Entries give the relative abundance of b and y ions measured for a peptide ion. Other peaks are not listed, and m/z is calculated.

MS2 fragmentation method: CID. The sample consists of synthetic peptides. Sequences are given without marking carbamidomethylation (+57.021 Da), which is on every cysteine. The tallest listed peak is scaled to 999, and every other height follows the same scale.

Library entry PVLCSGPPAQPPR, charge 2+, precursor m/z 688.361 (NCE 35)
197.128 (27) "b2"
272.172 (36) "y2"
310.213 (172) "b3"
333.190 (42) "y6^2"
369.224 (898) "y3"
381.716 (57) "y7^2"
410.227 (11) "y8^2"
470.243 (152) "b4"
497.283 (115) "y4"
533.759 (100) "y10^2"
557.275 (161) "b5"
568.320 (54) "y5"
590.301 (295) "y11^2"
614.297 (280) "b6"
639.835 (40) "y12^2"
665.373 (139) "y6"
711.349 (35) "b7"
762.426 (999) "y7"
808.402 (9) "b8"
819.447 (561) "y8"
879.439 (84) "b9"
906.479 (600) "y9"
1007.498 (911) "b10"
1066.510 (491) "y10"
1104.551 (29) "b11"
1179.594 (274) "y11"
1201.603 (49) "b12"
1278.662 (14) "y12"

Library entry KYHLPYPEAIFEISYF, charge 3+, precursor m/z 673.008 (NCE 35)
215.116 (1) "b3^2"
292.166 (1) "b2"
320.184 (1) "b5^2"
329.150 (63) "y2"
401.716 (7) "b6^2"
416.182 (27) "y3"
429.224 (1) "b3"
450.242 (1) "b7^2"
514.764 (5) "b8^2"
529.266 (10) "y4"
542.309 (4) "b4"
550.282 (7) "b9^2"
606.824 (59) "b10^2"
639.361 (1) "b5"
658.308 (10) "y5"
680.358 (12) "b11^2"
744.880 (49) "b12^2"
801.422 (306) "b13^2"
802.425 (95) "b6"
805.377 (22) "y6"
844.938 (550) "b14^2"
863.430 (1) "y14^2"
899.477 (1) "b7"
918.461 (88) "y7"
926.469 (999) "b15^2"
989.498 (2) "y8"
1028.520 (1) "b8"
1099.557 (1) "b9"
1118.540 (1) "y9"
1212.641 (1) "b10"
1215.593 (3) "y10"
1488.752 (1) "b12"

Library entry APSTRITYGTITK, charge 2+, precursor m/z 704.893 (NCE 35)
248.160 (133) "y2"
256.129 (5) "b3"
313.685 (46) "b6^2"
341.692 (38) "y6^2"
357.177 (103) "b4"
361.245 (72) "y3"
364.208 (16) "b7^2"
448.758 (29) "y8^2"
462.292 (115) "y4"
474.251 (111) "b9^2"
513.278 (145) "b5"
519.314 (157) "y5"
577.332 (418) "y10^2"
581.317 (74) "b11^2"
620.848 (190) "y11^2"
626.362 (167) "b6"
631.841 (218) "b12^2"
669.375 (474) "y12^2"
682.377 (999) "y6"
727.410 (34) "b7"
783.425 (54) "y7"
890.473 (117) "b8"
896.509 (55) "y8"
947.495 (67) "b9"
1048.542 (166) "b10"
1052.610 (18) "y9"
1153.658 (12) "y10"
1161.626 (308) "b11"
1240.690 (29) "y11"
1262.674 (88) "b12"

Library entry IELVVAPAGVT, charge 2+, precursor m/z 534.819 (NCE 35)
219.134 (2) "y2"
243.134 (9) "b2"
276.155 (3) "y3"
347.193 (3) "y4"
356.218 (7) "b3"
444.245 (140) "y5"
455.286 (52) "b4"
515.282 (999) "y6"
554.355 (927) "b5"
614.351 (38) "y7"
625.392 (178) "b6"
713.419 (16) "y8"
722.445 (8) "b7"
793.482 (10) "b8"
826.503 (6) "y9"
850.503 (18) "b9"
949.572 (68) "b10"
955.546 (4) "y10"

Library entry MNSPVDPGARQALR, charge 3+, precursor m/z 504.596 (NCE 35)
175.119 (8) "y1"
180.124 (1) "y3^2"
244.153 (5) "y4^2"
246.091 (155) "b2"
288.203 (1) "y2"
322.204 (1) "y5^2"
333.123 (67) "b3"
357.722 (1) "y6^2"
359.240 (2) "y3"
386.233 (2) "y7^2"
430.175 (48) "b4"
434.759 (999) "y8^2"
487.299 (19) "y4"
492.273 (17) "y9^2"
513.245 (2) "b10^2"
529.244 (2) "b5"
541.807 (31) "y10^2"
577.275 (1) "b11^2"
590.333 (471) "y11^2"
633.849 (568) "y12^2"
643.400 (4) "y5"
644.271 (175) "b6"
669.335 (23) "b13^2"
690.871 (323) "y13^2"
714.437 (1) "y6"
771.458 (1) "y7"
868.511 (1) "y8"
869.382 (5) "b9"

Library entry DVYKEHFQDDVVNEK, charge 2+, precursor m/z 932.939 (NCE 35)
276.155 (15) "y2"
378.166 (31) "b3"
390.198 (213) "y3"
460.219 (20) "b7^2"
489.267 (199) "y4"
506.261 (68) "b4"
524.248 (25) "b8^2"
547.262 (11) "y9^2"
581.762 (26) "b9^2"
588.335 (509) "y5"
615.791 (55) "y10^2"
635.304 (250) "b5"
639.275 (76) "b10^2"
680.312 (44) "y11^2"
688.810 (61) "b11^2"
703.362 (556) "y6"
738.344 (45) "b12^2"
744.360 (483) "y12^2"
772.362 (399) "b6"
795.365 (117) "b13^2"
818.389 (221) "y7"
825.892 (615) "y13^2"
859.886 (376) "b14^2"
875.426 (580) "y14^2"
919.431 (307) "b7"
946.448 (168) "y8"
1047.489 (219) "b8"
1093.516 (651) "y9"
1162.516 (651) "b9"
1230.575 (999) "y10"
1277.543 (670) "b10"
1359.618 (591) "y11"
1376.612 (343) "b11"
1475.680 (569) "b12"
1487.713 (64) "y12"
1589.723 (187) "b13"
1650.776 (23) "y13"
1718.766 (45) "b14"